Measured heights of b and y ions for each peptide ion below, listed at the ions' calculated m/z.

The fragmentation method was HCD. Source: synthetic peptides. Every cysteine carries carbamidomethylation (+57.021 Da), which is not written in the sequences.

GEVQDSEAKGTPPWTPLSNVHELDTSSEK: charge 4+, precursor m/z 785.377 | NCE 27
147.11 4 y1
187.07 20 b2
276.16 2 y2
286.14 10 b3
363.19 2 y3
414.20 3 b4
519.26 8 y14+++
523.24 6 y9++
551.27 7 y5
551.75 3 b11++
552.94 2 y15+++
600.28 2 b12++
647.32 4 y17+++
648.81 2 b13++
666.29 3 y6
673.32 6 y12++
679.67 100 y18+++
729.86 4 y13++
732.36 4 y20+++
744.36 3 b21+++
778.38 51 y14++
779.38 25 y7
792.37 3 b15++
828.91 20 y15++
870.76 7 y24+++
897.44 3 b17++
908.42 7 y8
909.10 16 y25+++
921.95 5 y16++
944.43 3 b9
951.79 11 y26+++
970.47 22 y17++
984.81 4 y27+++
1001.45 3 b10
1019.00 27 y18++
1045.48 9 y9
1102.50 27 b11
1555.76 3 y14

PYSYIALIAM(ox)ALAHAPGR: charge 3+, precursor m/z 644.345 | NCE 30
175.12 8 y1
261.12 62 b2
329.19 50 y3
348.16 39 b3
400.23 33 y4
505.76 22 y10++
511.22 18 b4
537.29 39 y5
562.31 31 y11++
608.33 37 y6
618.85 26 y12++
624.30 14 b5
654.37 64 y13++
695.34 15 b6
710.91 38 y14++
721.41 13 y7
792.44 58 y15++
792.45 58 y8
808.42 11 b7
835.96 100 y16++
917.49 39 y17++
939.48 22 y9
1010.52 27 y10
1123.60 10 y11

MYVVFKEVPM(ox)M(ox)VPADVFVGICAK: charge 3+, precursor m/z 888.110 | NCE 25
295.11 24 b2
378.18 4 y3
394.18 17 b3
493.25 7 b4
548.29 8 y5
588.81 36 y11++
620.81 12 b10++
647.35 6 y6
694.33 21 b11++
743.86 6 b12++
794.42 11 y7
833.90 31 y15++
883.44 6 y16++
897.45 6 b7
996.52 51 b8
1008.52 8 y9
1085.54 9 y19++
1086.53 9 b19++
1135.08 11 y20++
1176.61 100 y11
1184.61 12 y21++
1486.71 9 b12

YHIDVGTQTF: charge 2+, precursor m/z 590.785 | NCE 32
166.09 85 y1
267.13 81 y2
301.13 100 b2
343.17 2 b6++
393.69 11 b7++
395.19 4 y3
414.21 41 b3
457.72 1 b8++
508.25 8 b9++
529.24 45 b4
628.31 52 b5
652.33 2 y6
685.33 41 b6
786.38 31 b7
914.44 35 b8
1015.48 8 b9

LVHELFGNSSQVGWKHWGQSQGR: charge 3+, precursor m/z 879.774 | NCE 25
175.12 11 y1
350.22 43 b3
478.23 17 y8++
479.26 55 b4
592.35 38 b5
632.31 14 y6
739.41 36 b6
818.39 20 y7
820.91 12 y14++
864.42 17 y15++
921.44 18 y16++
949.95 60 y17++
955.45 19 y8
1023.49 100 y18++
1080.03 56 y19++
1144.55 55 y20++
1213.08 15 y21++

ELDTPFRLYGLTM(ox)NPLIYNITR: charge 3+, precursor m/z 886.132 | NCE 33
175.12 13 y1
243.13 6 b2
276.17 7 y2
358.16 3 b3
389.25 3 y3
459.21 5 b4
495.29 14 y8++
503.29 17 y4
666.36 73 y5
779.44 65 y6
859.43 7 b7
892.53 25 y7
972.51 10 b8
989.58 100 y8
1099.59 12 y18++
1103.62 34 y9
1135.58 12 b9
1150.12 5 y19++
1192.60 17 b10
1207.63 6 y20++
1250.66 7 y10
1305.68 21 b11
1351.70 2 y11
1406.73 9 b12
1667.81 6 b14

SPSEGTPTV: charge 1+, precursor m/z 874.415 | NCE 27
185.09 5 b2
219.13 3 y2
272.12 2 b3
316.19 61 y3
401.17 11 b4
417.23 10 y4
458.19 9 b5
474.26 3 y5
559.24 100 b6
603.30 4 y6
656.29 3 b7
690.33 5 y7
757.34 9 b8
787.38 4 y8

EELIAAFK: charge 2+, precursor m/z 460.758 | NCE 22
147.11 5 y1
259.09 9 b2
275.17 2 y5++
294.18 11 y2
331.72 11 y6++
365.22 19 y3
372.18 3 b3
396.24 1 y7++
436.26 100 y4
485.26 1 b4
549.34 34 y5
556.30 1 b5
627.33 1 b6
662.42 26 y6
791.47 2 y7

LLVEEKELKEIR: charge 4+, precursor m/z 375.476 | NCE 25
175.12 5 y1
209.13 1 y3++
227.18 11 b2
273.17 3 y4++
288.20 19 y2
305.86 1 y7+++
326.24 1 b3
329.72 18 y5++
348.87 3 y8+++
391.89 2 y9+++
394.24 2 y6++
417.25 18 y3
421.24 1 b7++
424.91 87 y10+++
455.29 1 b4
458.28 16 y7++
462.60 51 y11+++
522.81 33 y8++
545.34 7 y4
587.33 100 y9++
636.86 34 y10++
658.42 5 y5
787.47 6 y6
841.47 1 b7
915.56 1 y7
1044.60 1 y8

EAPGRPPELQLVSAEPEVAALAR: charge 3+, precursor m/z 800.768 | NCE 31
175.12 4 y1
201.09 9 b2
246.16 3 y2
298.14 1 b3
355.16 1 b4
359.24 3 y3
413.74 28 y8++
430.28 6 y4
474.25 3 b9++
478.26 1 y9++
501.31 12 y5
511.26 9 b5
538.28 24 b10++
557.30 1 y11++
594.82 29 b11++
600.38 13 y6
606.83 1 y12++
608.32 1 b6
644.36 10 b12++
687.87 8 b13++
705.37 1 b7
723.39 2 b14++
729.43 6 y7
787.91 2 b15++
826.48 100 y8
834.41 3 b8
848.47 1 y16++
945.52 2 y18++
947.49 6 b9
955.52 21 y9
1026.56 16 y10
1052.08 1 y20++
1075.55 13 b10
1100.61 10 y21++
1113.59 44 y11
1113.59 44 b22++
1188.64 9 b11
1212.66 13 y12
1287.71 5 b12
1325.74 3 y13
1374.74 2 b13
1445.77 1 b14
1574.82 4 b15

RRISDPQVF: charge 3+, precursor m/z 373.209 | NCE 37
157.11 2 b2++
166.09 18 y1
257.17 2 b4++
265.15 1 y2
313.21 1 b2
314.68 100 b5++
363.21 6 b6++
427.24 9 b7++
513.33 2 b4
628.35 6 b5
725.41 1 b6
853.46 1 b7